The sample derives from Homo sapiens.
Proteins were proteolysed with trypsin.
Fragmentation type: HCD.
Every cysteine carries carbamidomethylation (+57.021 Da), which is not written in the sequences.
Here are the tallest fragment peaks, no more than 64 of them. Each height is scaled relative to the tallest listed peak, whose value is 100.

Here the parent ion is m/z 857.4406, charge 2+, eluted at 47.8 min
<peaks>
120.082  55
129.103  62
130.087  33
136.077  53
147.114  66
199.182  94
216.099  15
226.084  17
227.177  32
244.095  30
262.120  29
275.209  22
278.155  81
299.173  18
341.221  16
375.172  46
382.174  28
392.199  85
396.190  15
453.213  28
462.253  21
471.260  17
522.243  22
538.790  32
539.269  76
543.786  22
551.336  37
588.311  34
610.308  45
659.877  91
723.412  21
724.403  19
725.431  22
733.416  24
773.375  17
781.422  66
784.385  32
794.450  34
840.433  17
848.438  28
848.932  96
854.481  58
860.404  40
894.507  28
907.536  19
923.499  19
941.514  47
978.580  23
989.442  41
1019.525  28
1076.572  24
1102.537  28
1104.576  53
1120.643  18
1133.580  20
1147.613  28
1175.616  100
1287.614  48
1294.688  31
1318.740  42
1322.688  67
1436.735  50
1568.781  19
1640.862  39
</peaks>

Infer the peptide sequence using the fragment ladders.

Precursor record: m/z 857.4406 | charge 2+ | neutral mass 1712.867 Da.

y-ion series, C-terminus onward, starting at 19.018 (water plus a proton):
y1 147.114: +128.096 = K
y2 278.155: +131.041 = M
y3 392.199: +114.044 = N
y4 539.269: +147.070 = F
y5 610.308: +71.039 = A
y6 773.375: +163.067 = Y
y7 860.404: +87.029 = S
y8 989.442: +129.038 = E
y9 1102.537: +113.095 = L/I
y11 1287.614: +185.077 = maybe A + N, or G + Q; order not shown
Going from the last y ion to the whole peptide (MH+): 426.26 = a gap of unknown composition

Here is the b series, read from the N-terminus and starting from a proton (1.007):
b? 299.173: +298.166 = a gap of unknown composition
b? 725.431: +426.258 = a gap of unknown composition
b? 854.481: +129.050 = E
b? 941.514: +87.033 = S
b? 1104.576: +163.062 = Y
b? 1175.616: +71.040 = A
b? 1322.688: +147.072 = F
b? 1436.735: +114.047 = N
MH+ - H2O - last b ion: 259.13 = maybe K + M; order not shown

Across the two ladders, b 299.173 to the complement of y 1287.614: 128.09 = K

Combined: {298.166}K{185.077}LESYAFNMK. These steps give only the mass of each gap. L = Leu or Ile.

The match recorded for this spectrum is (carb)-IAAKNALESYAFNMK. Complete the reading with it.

298.166 Da is (carb)-IAA, whose residues add up to 298.164.
185.077 Da is NA, whose residues add up to 185.080.
Its calculated mass is 1712.856 Da, and the precursor gives 1712.867.

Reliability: 0.99
Annotated peaks: 120.082: imm F, 129.103: a_1, 130.087: y_1-17, 136.077: imm Y, 147.114: y_1, 262.120: internal FN, 278.155: y_2, 299.173: b_3, 375.172: y_3-17, 392.199: y_3, 462.253: b_9-18^2, 471.260: b_9^2, 522.243: y_4-17, 539.269: y_4, 543.786: b_10-18^2, 588.311: b_11^2, 610.308: y_5, 725.431: b_7, 773.375: y_6, 784.385: b_14^2, 848.438: prec-18^2, 848.932: prec-17^2, 854.481: b_8, 860.404: y_7, 923.499: b_9-18, 941.514: b_9, 989.442: y_8, 1102.537: y_9, 1104.576: b_10, 1147.613: a_11, 1175.616: b_11, 1287.614: y_11, 1294.688: a_12, 1322.688: b_12, 1436.735: b_13